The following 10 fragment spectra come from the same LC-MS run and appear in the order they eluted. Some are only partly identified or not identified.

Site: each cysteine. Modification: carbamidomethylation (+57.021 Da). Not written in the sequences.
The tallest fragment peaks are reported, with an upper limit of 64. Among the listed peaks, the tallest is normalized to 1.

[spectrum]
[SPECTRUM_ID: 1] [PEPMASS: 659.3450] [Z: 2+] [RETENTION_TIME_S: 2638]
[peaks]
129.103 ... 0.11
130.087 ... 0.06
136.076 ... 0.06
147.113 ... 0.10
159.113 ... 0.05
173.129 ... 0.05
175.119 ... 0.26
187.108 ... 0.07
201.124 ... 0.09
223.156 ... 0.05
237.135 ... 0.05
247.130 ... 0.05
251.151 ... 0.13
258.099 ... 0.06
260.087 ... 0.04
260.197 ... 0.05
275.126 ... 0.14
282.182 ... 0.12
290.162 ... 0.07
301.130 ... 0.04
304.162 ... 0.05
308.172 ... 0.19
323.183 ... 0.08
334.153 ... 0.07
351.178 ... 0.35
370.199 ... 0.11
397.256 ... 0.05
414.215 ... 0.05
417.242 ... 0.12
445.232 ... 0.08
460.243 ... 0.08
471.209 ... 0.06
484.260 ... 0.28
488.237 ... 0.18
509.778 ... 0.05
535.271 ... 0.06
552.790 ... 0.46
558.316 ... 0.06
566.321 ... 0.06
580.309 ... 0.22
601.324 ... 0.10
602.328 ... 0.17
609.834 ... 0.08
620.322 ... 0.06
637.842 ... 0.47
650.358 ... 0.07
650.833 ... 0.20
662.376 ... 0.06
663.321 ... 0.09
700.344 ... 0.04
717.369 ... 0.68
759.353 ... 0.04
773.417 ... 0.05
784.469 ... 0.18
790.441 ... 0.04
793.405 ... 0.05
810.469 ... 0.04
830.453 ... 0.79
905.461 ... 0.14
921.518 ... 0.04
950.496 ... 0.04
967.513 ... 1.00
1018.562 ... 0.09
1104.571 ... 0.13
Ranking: {"[+43.0058]-AVHHLHYIER": "99%"}
Residues the ladder does not order: none
Fragment ions: 136.08 (Imm-Y); 175.12 (y1); 223.16 (internal HL-CO); 237.14 (internal VH); 247.13 (internal HH-CO); 251.15 (internal HL); 275.13 (internal HH); 301.13 (internal HY); 304.16 (y2); 323.18 (a3); 351.18 (b3); 414.22 (internal LHY); 417.24 (y3); 460.24 (a4); 484.26 (y7++); 488.24 (b4); 552.79 (y8++); 580.31 (y4); 601.32 (b5); 602.33 (y9++); 650.83 (parent-NH3++); 700.34 (y5-NH3); 717.37 (y5); 830.45 (y6); 967.51 (y7); 1104.57 (y8)

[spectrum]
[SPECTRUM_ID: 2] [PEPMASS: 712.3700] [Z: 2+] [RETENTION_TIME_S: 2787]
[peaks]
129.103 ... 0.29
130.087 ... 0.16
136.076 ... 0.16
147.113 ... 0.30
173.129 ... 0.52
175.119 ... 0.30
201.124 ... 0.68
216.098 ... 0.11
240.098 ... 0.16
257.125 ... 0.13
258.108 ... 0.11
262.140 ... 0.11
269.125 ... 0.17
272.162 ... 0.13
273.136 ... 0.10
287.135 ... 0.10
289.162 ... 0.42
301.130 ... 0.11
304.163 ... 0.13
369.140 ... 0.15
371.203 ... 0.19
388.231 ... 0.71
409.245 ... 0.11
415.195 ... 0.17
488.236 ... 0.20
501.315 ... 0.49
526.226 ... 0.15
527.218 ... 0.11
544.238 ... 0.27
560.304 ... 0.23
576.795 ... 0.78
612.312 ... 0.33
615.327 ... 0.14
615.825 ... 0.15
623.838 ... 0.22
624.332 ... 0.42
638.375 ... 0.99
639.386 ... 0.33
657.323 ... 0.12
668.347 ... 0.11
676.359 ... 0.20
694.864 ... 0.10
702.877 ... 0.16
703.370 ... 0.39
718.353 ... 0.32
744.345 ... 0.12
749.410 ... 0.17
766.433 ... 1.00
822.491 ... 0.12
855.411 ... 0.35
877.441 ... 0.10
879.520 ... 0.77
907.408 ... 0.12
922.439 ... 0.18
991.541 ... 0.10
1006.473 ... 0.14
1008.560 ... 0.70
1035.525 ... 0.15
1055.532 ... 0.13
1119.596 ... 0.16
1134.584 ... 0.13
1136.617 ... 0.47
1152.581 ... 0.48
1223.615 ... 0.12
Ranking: {"ASQQEIQHIVNR via the M+1 peak": "90%"}
Residues the ladder does not order: S2-Q3
Fragment ions: 175.12 (y1); 216.10 (internal SQ); 240.10 (internal QE-H2O); 257.13 (internal QQ); 258.11 (internal QE); 269.13 (b3-H2O); 287.14 (b3); 289.16 (y2); 371.20 (y3-NH3); 388.23 (y3); 415.20 (b4); 501.32 (y4); 526.23 (b5-H2O); 544.24 (b5); 560.30 (y9-NH3++); 623.84 (y10-H2O++); 624.33 (y10-NH3++); 638.38 (y5); 657.32 (b6); 676.36 (y11++); 702.88 (parent-H2O++); 703.37 (parent-NH3++); 749.41 (y6-NH3); 766.43 (y6); 879.52 (y7); 922.44 (b8); 991.54 (y8-NH3); 1008.56 (y8); 1035.53 (b9); 1119.60 (y9-NH3); 1134.58 (b10); 1136.62 (y9)

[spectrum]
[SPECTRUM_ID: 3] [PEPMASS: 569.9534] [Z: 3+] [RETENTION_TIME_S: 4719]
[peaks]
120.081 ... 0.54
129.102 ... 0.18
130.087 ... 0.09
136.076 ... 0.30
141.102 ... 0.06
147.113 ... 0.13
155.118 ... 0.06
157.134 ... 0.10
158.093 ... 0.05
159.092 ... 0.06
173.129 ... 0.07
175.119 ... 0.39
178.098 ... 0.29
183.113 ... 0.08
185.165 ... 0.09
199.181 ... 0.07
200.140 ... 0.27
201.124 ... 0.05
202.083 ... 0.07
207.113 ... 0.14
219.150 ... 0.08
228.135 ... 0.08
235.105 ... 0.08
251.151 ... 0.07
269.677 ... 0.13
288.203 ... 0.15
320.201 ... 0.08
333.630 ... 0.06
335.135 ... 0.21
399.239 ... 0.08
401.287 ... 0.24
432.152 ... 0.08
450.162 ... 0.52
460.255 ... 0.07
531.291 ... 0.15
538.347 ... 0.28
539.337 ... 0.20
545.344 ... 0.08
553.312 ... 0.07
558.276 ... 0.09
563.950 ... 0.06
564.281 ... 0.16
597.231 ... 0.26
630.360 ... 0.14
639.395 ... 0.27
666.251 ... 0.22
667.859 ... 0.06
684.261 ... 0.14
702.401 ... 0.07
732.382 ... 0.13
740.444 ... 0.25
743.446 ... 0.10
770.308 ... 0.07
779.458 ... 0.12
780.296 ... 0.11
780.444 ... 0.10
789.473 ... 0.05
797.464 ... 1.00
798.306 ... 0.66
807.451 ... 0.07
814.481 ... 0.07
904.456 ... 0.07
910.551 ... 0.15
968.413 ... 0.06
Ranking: {"[+42.0106]-YEDFSNLGTTHLLR": "90%"}
Residues the ladder does not order: Y1-N6
Fragment ions: 120.08 (Imm-F); 136.08 (Imm-Y); 158.09 (y1-NH3); 175.12 (y1); 200.14 (internal NL-CO); 202.08 (internal SN); 228.14 (internal NL); 251.15 (internal HL); 269.68 (y4++); 288.20 (y2); 320.20 (y5++); 399.24 (y7++); 401.29 (y3); 538.35 (y4); 563.95 (parent-H2O+++); 564.28 (parent-NH3+++); 639.40 (y5); 740.44 (y6); 779.46 (y7-H2O); 780.44 (y7-NH3); 797.46 (y7); 910.55 (y8); 968.41 (b8)

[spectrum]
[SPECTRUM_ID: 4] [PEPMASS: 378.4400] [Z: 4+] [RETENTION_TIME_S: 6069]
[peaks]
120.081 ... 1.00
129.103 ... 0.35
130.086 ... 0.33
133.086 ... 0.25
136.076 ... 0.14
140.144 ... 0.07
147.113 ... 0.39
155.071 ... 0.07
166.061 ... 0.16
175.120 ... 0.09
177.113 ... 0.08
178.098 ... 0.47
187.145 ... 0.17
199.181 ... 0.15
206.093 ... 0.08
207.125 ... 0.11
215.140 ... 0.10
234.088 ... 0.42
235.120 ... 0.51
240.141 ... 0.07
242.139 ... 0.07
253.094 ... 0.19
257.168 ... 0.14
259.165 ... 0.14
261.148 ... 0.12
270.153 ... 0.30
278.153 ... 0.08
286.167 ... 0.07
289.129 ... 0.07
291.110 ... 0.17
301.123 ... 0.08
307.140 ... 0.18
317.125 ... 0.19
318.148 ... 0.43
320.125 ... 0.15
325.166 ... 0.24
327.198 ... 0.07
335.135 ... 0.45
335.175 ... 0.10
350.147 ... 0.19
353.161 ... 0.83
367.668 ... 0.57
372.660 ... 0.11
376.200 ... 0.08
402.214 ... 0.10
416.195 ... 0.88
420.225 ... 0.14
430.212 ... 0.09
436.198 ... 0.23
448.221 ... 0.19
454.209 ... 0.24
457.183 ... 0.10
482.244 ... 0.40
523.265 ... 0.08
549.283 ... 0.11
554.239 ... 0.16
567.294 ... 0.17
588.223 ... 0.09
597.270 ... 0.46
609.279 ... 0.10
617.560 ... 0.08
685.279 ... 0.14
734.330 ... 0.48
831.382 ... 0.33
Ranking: {"[+42.0106]-FYTLIPHDFGMK": "99%"}
Residues the ladder does not order: F1-I5
Fragment ions: 120.08 (Imm-F); 129.10 (y1-H2O); 130.09 (y1-NH3); 136.08 (Imm-Y); 147.11 (y1); 187.15 (internal TL-CO); 207.13 (internal PH-CO); 215.14 (internal TL); 235.12 (internal PH); 253.09 (internal HD); 278.15 (y2); 318.15 (y3-NH3); 320.13 (internal DFG); 335.18 (y3); 350.15 (internal PHD); 367.67 (y6++); 416.20 (y7++); 457.18 (internal HDFG); 482.24 (y4); 554.24 (internal PHDFG); 597.27 (y5); 685.28 (internal PHDFGM); 734.33 (y6); 831.38 (y7)

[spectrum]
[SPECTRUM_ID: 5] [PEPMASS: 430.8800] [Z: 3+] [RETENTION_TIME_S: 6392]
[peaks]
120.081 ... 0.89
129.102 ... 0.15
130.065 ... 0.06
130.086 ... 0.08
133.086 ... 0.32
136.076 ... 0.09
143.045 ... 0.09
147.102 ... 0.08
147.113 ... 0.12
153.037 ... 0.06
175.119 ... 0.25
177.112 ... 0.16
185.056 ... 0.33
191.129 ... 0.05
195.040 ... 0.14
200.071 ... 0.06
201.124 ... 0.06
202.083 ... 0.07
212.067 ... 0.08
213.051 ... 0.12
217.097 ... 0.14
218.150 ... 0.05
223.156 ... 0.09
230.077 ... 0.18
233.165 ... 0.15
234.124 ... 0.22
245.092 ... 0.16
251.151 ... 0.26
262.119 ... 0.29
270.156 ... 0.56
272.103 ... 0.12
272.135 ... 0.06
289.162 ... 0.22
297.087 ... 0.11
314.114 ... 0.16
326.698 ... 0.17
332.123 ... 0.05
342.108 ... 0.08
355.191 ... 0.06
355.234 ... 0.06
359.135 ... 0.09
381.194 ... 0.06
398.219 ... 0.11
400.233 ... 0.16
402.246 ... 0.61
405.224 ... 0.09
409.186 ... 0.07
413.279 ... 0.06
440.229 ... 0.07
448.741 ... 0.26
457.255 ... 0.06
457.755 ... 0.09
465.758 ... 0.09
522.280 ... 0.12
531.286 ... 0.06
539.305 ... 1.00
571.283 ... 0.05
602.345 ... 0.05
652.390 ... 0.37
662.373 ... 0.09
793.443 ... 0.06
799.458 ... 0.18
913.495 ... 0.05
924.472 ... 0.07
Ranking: {"DNFN[+0.9840]FLHLNR": "80%", "DNFNFLHLNR via the M+1 peak": "15%"}
Fragment ions (first sequence): 120.08 (Imm-F); 175.12 (y1); 202.08 (a2); 212.07 (b2-H2O); 213.05 (b2-NH3); 223.16 (internal LH-CO); 230.08 (b2); 234.12 (internal NF-CO); 251.15 (internal LH); 262.12 (internal NF); 270.16 (y4++); 272.14 (y2-NH3); 289.16 (y2); 326.70 (y5++); 359.14 (b3-H2O); 398.22 (internal FLH); 400.23 (y6++); 402.25 (y3); 522.28 (y4-NH3); 531.29 (y8++); 539.31 (y4); 652.39 (y5); 799.46 (y6)

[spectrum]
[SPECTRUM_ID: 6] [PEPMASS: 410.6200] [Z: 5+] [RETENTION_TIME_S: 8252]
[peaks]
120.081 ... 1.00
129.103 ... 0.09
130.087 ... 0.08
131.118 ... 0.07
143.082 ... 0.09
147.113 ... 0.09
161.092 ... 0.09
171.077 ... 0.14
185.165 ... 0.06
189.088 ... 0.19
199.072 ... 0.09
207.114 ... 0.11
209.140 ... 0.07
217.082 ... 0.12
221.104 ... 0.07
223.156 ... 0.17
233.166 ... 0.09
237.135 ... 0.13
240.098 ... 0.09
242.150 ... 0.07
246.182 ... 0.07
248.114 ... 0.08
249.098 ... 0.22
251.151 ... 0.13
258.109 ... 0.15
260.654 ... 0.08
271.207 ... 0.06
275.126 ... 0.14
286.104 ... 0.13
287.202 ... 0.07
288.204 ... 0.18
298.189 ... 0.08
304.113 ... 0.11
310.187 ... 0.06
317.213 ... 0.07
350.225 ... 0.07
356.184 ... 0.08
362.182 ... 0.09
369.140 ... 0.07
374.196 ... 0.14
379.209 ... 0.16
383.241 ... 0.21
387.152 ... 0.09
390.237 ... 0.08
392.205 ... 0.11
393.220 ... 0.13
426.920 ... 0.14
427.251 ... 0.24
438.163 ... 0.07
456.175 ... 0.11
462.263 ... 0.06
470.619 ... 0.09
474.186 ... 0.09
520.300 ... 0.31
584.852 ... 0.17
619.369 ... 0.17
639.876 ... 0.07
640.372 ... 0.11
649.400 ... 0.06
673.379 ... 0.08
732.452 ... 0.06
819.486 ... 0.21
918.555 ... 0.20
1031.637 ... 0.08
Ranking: {"STSESFIQ[+0.9840]HIVSLVHHVK": "90%", "STSESFIQHIVSLVHHVK via the M+1 peak": "10%"}
The 1 Da shift has two readings: isotope or deamidation.
Residues the ladder does not order: S1-T2, S3-Q8
Fragment ions (first sequence): 120.08 (Imm-F); 129.10 (y1-H2O); 130.09 (y1-NH3); 147.11 (y1); 161.09 (a2); 171.08 (b2-H2O); 189.09 (b2); 199.07 (internal SE-H2O); 209.14 (internal VH-CO); 217.08 (internal SE); 223.16 (internal HI-CO); 237.14 (internal VH); 246.18 (y2); 251.15 (internal HI); 258.11 (b3-H2O); 260.65 (y4++); 275.13 (internal HH); 286.10 (internal SES-H2O); 304.11 (internal SES); 310.19 (y5++); 374.20 (internal VHH); 383.24 (y3); 387.15 (b4-H2O); 390.24 (y10+++); 474.19 (b5-H2O); 520.30 (y4); 584.85 (y10++); 619.37 (y5); 640.37 (y11-H2O++); 732.45 (y6); 819.49 (y7); 918.56 (y8); 1031.64 (y9)

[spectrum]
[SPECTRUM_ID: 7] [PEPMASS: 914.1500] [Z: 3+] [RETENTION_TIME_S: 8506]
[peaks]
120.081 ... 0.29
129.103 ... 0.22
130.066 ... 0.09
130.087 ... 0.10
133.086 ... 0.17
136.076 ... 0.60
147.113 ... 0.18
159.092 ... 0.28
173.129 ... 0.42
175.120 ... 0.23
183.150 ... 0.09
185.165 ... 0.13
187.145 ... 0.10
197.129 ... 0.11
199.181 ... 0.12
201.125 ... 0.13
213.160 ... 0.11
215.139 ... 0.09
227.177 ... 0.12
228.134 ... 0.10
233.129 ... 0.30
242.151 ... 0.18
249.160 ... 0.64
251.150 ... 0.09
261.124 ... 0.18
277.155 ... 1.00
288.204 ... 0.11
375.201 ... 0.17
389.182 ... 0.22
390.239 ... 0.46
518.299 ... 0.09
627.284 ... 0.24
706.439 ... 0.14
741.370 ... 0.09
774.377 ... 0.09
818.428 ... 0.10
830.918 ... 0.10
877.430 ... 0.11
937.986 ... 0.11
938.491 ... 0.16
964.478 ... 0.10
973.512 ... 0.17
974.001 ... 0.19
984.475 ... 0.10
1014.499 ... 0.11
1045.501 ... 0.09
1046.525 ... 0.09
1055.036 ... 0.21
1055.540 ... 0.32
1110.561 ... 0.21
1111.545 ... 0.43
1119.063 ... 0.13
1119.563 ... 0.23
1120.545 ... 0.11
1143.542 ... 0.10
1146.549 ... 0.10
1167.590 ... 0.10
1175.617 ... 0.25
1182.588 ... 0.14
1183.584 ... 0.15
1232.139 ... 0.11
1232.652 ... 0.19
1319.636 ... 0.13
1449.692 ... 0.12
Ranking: {"IYLLQYATLLVEHAPHHIHDNNK via the M+1 peak": "90%"}
Residues the ladder does not order: I1-Y2, T8-L9, V11-E12, H17-I18, H19-D20
Fragment ions: 129.10 (y1-H2O); 130.09 (y1-NH3); 136.08 (Imm-Y); 147.11 (y1); 185.17 (internal LV-CO); 187.15 (internal TL-CO); 197.13 (internal TL-H2O); 199.18 (internal LL-CO); 213.16 (internal LV); 215.14 (internal TL); 227.18 (internal LL); 242.15 (internal LQ); 249.16 (a2); 251.15 (internal HI); 277.16 (b2); 375.20 (y3); 390.24 (b3); 518.30 (internal YLLQ); 627.28 (y5); 774.38 (y13++); 830.92 (y14++); 877.43 (y7); 937.99 (y16++); 938.49 (y16++ M+1); 973.51 (y17++); 1014.50 (y8); 1046.53 (y18-NH3++); 1055.04 (y18++); 1055.54 (y18++ M+1); 1110.56 (y19-NH3++); 1111.55 (y9); 1119.06 (y19++); 1119.56 (y19++ M+1); 1175.62 (y20++); 1182.59 (y10); 1183.58 (y10 M+1); 1232.14 (y21++); 1319.64 (y11)

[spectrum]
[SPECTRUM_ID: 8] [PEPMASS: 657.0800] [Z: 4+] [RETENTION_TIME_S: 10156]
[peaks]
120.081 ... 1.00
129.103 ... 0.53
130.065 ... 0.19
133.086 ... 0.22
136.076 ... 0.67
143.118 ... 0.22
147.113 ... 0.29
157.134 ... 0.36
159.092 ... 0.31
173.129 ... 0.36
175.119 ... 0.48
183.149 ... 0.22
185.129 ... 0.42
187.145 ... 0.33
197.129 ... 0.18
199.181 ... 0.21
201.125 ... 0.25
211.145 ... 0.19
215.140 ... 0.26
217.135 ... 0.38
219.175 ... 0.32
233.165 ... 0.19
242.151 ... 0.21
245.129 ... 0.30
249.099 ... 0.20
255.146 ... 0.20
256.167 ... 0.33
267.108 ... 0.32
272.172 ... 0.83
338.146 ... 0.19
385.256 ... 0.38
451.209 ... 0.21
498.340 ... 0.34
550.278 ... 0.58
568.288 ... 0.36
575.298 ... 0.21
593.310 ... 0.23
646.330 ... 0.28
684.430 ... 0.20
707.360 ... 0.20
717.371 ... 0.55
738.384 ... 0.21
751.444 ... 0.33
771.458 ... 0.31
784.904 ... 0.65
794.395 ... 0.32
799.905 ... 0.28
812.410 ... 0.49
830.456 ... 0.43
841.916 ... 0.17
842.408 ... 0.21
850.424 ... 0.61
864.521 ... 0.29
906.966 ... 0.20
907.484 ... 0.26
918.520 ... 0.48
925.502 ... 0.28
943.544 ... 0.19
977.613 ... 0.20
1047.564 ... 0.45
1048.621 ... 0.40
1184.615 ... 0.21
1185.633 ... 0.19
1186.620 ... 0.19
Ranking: {"PFHSVPFLMGVNNHEFSWLIPR via the M+1 peak": "90%"}
Residues the ladder does not order: P1-F2, H3-V5, P6-F7, G10-N13, S17-W18
Fragment ions: 120.08 (Imm-F); 159.09 (Imm-W); 175.12 (y1); 183.15 (internal IP-CO); 197.13 (internal VP); 211.15 (internal IP); 217.14 (a2); 245.13 (b2); 249.10 (internal HE-H2O); 255.15 (y2-NH3); 267.11 (internal HE); 272.17 (y2); 385.26 (y3); 451.21 (b4-H2O); 498.34 (y4); 550.28 (b5-H2O); 568.29 (b5); 771.46 (y6); 784.90 (y13++); 794.40 (b7-H2O); 812.41 (b7); 841.92 (y14-NH3++); 850.42 (y14++); 906.97 (y15++); 907.48 (b8-H2O); 918.52 (y7); 925.50 (b8); 1047.56 (y8); 1184.62 (y9)

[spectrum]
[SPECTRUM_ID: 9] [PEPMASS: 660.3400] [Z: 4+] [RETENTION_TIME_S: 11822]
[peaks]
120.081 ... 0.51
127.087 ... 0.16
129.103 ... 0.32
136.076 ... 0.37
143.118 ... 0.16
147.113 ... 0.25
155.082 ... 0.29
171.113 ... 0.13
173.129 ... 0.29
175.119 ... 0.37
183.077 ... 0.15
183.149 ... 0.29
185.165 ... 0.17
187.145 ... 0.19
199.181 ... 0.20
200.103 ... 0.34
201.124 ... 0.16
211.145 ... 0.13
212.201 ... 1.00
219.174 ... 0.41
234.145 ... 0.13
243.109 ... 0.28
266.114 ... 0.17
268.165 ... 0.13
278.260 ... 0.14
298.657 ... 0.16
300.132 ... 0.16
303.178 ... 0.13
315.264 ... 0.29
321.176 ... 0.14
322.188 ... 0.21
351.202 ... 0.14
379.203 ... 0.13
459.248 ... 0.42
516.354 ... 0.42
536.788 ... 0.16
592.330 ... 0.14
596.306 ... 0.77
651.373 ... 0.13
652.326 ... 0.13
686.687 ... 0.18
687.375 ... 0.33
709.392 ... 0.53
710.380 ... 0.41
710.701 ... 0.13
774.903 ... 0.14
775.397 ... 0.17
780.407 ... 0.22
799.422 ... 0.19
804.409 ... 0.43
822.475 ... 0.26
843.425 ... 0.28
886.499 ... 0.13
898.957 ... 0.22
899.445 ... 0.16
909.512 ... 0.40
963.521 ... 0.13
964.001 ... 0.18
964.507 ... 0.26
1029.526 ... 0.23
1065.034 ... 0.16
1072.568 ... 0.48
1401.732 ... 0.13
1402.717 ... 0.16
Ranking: {"[+43.0058]-AQGPLAMLQHFDTIYSILHHFR": "99%"}
Residues the ladder does not order: A1-Q2, P4-L5, L8-Q9, D12-I14
Fragment ions: 120.08 (Imm-F); 127.09 (internal GP-CO); 136.08 (Imm-Y); 155.08 (internal GP); 173.13 (internal SI-CO); 175.12 (y1); 183.15 (internal PL-CO); 201.12 (internal SI); 211.15 (internal PL); 243.11 (b2); 268.17 (internal GPL); 298.66 (y4++); 300.13 (b3); 322.19 (y2); 459.25 (y3); 536.79 (y8++); 596.31 (y4); 686.69 (y16+++); 709.39 (y5); 774.90 (y12++); 775.40 (y12++ M+1); 780.41 (y19+++); 799.42 (y20+++); 822.48 (y6); 843.43 (y13++); 898.96 (y14-NH3++); 909.51 (y7); 964.00 (y15++); 964.51 (y15++ M+1); 1029.53 (y16++); 1065.03 (y17++); 1072.57 (y8); 1401.73 (y11)

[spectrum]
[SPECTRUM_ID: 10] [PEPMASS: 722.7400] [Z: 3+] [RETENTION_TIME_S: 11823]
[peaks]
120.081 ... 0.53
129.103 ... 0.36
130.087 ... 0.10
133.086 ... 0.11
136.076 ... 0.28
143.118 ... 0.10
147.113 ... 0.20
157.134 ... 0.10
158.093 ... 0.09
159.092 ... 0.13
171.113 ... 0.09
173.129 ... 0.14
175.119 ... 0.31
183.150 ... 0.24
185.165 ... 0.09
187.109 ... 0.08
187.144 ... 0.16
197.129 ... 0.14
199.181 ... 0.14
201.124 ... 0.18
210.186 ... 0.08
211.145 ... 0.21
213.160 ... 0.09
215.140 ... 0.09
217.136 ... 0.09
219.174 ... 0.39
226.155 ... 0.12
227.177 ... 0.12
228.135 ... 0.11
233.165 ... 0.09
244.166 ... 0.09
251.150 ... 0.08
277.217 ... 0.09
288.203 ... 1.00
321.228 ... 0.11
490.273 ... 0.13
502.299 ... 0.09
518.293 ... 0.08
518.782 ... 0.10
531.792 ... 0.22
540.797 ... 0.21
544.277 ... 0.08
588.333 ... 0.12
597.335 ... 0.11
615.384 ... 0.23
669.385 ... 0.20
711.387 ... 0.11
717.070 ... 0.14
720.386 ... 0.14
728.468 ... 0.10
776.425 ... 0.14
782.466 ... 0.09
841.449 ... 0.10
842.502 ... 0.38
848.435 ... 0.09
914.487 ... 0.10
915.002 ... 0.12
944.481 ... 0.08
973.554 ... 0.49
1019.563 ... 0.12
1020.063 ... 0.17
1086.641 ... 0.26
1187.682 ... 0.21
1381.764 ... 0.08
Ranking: {"KPLFGEIGHTIMNLLVDLR": "99%"}
Residues the ladder does not order: F4-I7, G8-H9, M12-N13, V16-D17
Fragment ions: 120.08 (Imm-F); 143.12 (internal IG-CO); 158.09 (y1-NH3); 171.11 (internal IG); 175.12 (y1); 183.15 (internal PL-CO); 185.17 (internal LV-CO); 187.14 (internal TI-CO); 197.13 (internal TI-H2O); 199.18 (internal LL-CO); 211.15 (internal PL); 213.16 (internal LV); 215.14 (internal TI); 226.16 (b2); 227.18 (internal LL); 228.14 (internal NL); 288.20 (y2); 321.23 (b3-H2O); 490.27 (b9++); 502.30 (y4); 531.79 (b10-H2O++); 540.80 (b10++); 544.28 (internal PLFGE); 588.33 (b11-H2O++); 597.34 (b11++); 615.38 (y5); 717.07 (parent-NH3+++); 728.47 (y6); 776.43 (b14++); 914.49 (y16++); 973.55 (y8); 1019.56 (y18++); 1020.06 (y18++ M+1); 1086.64 (y9); 1187.68 (y10); 1381.76 (y12)

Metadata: Sampled organism(s): Homo sapiens. Proteolysis: trypsin. Fragmentation mode: HCD.